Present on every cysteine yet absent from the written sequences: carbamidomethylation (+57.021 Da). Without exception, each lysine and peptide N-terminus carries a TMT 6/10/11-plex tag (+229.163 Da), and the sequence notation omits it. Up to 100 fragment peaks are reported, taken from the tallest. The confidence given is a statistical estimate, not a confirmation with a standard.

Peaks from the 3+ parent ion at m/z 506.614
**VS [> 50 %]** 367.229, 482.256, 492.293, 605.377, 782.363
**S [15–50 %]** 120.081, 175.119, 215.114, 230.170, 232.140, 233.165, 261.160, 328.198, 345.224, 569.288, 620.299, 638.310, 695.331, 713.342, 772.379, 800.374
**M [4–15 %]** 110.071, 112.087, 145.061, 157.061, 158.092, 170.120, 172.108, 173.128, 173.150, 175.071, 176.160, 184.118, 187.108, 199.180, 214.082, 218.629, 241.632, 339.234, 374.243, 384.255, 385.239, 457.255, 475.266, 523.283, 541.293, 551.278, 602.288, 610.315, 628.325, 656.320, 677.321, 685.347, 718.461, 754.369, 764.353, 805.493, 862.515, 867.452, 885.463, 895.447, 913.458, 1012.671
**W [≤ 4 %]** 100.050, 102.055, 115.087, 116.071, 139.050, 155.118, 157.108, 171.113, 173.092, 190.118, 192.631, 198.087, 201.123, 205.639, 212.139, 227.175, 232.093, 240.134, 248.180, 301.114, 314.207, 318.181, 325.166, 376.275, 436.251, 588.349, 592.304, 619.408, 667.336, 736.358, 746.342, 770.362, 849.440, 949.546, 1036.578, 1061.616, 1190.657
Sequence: HN[Deamidated]SSGSILFLGR
Confidence in the match: almost certain, 99%
Alternatives: n/a
Modifications: deamidation on N2; Monoisotopic mass: 1516.8201 Da; Matched intensity: 84%; Protein: Leukocyte elastase inhibitor (SERPINB1, P30740); Organism: Homo sapiens; Neutral mass: 1516.820 Da
Annotated peaks: 110.071 Imm-H, 112.087 Imm-R-NH3, 120.081 Imm-F, 145.061 internal-SG, 157.061 internal-SS-H2O, 157.108 y1-H2O, 158.092 y1-NH3, 171.113 internal-LG, 173.128 internal-SI-CO, 175.071 internal-SS, 175.119 y1, 184.118 b1²⁺, 199.180 internal-IL-CO, 201.123 internal-SI, 214.082 internal-SSG-H2O, 215.114 y2-NH3, 227.175 internal-IL, 230.170 tag ion, 232.093 internal-SSG, 232.140 y2, 233.165 internal-LF-CO, 241.632 b2²⁺, 261.160 internal-LF, 314.207 internal-SIL, 318.181 internal-FLG, 328.198 y3-NH3, 339.234 a1, 345.224 y3, 367.229 b1, 374.243 internal-ILF, 475.266 y4-NH3, 482.256 b2, 492.293 y4, 541.293 a3, 551.278 b3-H2O, 569.288 b3, 588.349 y5-NH3, 605.377 y5, 628.325 a4, 638.310 b4-H2O, 656.320 b4, 685.347 a5, 695.331 b5-H2O, 713.342 b5, 718.461 y6, 772.379 a6, 782.363 b6-H2O, 800.374 b6, 805.493 y7, 862.515 y8, 885.463 a7, 895.447 b7-H2O, 913.458 b7, 949.546 y9, 1036.578 y10

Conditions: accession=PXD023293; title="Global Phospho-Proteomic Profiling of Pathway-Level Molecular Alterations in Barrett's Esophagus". In terms of species, the sample is from Homo sapiens. The sample: material: esophageal biopsy; multiplexed: Barrett's esophagus, paired adjacent normal and non-Barrett's control biopsies. The protein sample was treated with trypsin for digestion. The data come from Q Exactive HF-X. The peak lists were processed by MaxQuant, which moves fragments of known charge to their 1+ m/z.